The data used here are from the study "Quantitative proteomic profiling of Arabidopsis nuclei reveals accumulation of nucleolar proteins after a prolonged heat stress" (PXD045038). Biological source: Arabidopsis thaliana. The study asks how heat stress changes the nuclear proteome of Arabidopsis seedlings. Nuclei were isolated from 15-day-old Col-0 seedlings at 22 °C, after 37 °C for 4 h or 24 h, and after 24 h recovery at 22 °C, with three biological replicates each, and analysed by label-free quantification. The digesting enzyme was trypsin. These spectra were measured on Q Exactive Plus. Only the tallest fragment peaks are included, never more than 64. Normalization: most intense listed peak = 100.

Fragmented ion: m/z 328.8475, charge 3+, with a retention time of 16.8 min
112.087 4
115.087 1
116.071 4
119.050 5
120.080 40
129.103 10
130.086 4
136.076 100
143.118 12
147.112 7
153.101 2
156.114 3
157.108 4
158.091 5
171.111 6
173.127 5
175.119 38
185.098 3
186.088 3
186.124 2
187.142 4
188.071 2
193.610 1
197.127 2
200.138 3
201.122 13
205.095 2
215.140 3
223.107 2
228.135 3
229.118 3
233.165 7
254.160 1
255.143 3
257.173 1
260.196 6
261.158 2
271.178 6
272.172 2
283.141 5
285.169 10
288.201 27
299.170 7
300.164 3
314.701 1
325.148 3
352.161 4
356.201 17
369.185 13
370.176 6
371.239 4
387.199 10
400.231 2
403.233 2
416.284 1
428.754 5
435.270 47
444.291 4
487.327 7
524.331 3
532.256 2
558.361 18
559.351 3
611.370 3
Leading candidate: KGNSYFLR (prob. 0.99)
Theoretical neutral mass: 983.5189 Da
Bond coverage: 6 of 7
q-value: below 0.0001
Order taken from the database: K1-G2
Peak identities:
| m/z | ion |
|---|---|
| 112.087 | R-NH3 immonium |
| 120.080 | F immonium |
| 136.076 | Y immonium |
| 157.108 | y1-H2O |
| 158.091 | y1-NH3 |
| 175.119 | y1 |
| 185.098 | b4-H2O 2+ |
| 186.124 | b2 |
| 233.165 | int(FL-CO) |
| 261.158 | int(FL) |
| 271.178 | y2-NH3 |
| 272.172 | a3 |
| 283.141 | b3-NH3 |
| 288.201 | y2 |
| 300.164 | b3 |
| 369.185 | b4-H2O |
| 370.176 | b4-NH3 |
| 387.199 | b4 |
| 435.270 | y3 |
| 532.256 | b5-H2O |